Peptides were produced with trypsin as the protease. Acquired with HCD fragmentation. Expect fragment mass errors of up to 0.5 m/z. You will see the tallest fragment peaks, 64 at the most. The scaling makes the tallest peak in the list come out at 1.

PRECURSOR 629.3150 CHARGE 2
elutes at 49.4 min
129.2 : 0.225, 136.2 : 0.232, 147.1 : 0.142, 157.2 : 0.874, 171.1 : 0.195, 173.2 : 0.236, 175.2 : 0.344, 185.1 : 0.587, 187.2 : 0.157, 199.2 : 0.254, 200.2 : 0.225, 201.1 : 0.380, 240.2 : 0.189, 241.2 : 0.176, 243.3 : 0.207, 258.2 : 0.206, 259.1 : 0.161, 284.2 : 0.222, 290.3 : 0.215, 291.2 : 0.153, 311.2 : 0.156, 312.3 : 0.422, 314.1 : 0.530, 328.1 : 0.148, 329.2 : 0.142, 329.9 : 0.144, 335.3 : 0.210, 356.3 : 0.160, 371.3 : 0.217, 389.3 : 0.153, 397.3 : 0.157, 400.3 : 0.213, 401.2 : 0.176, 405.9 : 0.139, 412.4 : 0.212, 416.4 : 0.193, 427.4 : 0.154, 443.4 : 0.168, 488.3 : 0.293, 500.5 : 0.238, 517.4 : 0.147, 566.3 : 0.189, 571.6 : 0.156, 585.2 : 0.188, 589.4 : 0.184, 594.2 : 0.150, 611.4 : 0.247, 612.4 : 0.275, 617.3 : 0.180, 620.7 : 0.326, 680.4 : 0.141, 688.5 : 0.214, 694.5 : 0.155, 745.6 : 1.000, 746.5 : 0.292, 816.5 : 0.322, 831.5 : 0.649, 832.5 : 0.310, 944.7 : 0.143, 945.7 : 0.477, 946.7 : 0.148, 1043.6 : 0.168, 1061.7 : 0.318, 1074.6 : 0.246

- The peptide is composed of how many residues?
  A total of 10 residues.

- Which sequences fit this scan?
  AEILHQFEDR
ID confidence: almost certain

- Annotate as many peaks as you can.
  {"175.2": "y1", "290.3": "y2", "566.3": "y4", "694.5": "y5", "831.5": "y6", "416.4": "y6 2+", "944.7": "y7", "201.1": "b2", "314.1": "b3", "427.4": "b4", "157.2": "y1-H2O", "173.2": "a2", "620.7": "p-H2O 2+", "832.5": "y6 isotope"}